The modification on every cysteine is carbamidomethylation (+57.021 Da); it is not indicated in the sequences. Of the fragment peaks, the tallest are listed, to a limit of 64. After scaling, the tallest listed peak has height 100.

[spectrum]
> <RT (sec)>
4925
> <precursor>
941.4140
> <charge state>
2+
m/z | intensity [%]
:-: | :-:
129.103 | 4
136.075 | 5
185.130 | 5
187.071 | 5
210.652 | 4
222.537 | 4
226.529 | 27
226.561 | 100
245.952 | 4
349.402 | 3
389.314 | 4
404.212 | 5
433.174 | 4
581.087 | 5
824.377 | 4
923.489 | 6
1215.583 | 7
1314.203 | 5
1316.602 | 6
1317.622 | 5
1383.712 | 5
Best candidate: DTGEYTYEVCLFGEAK (confidence 0.60)
Peak annotations: y1-H2O = 129.103, imm. Y = 136.075, y4 = 404.212, y14-H2O^2 = 824.377, y10 = 1215.583, y11 = 1316.602

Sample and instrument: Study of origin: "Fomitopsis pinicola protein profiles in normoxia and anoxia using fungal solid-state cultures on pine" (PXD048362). Sample origin: Fomitopsis pinicola. Enzyme: trypsin. The instrument used was Orbitrap Exploris 480.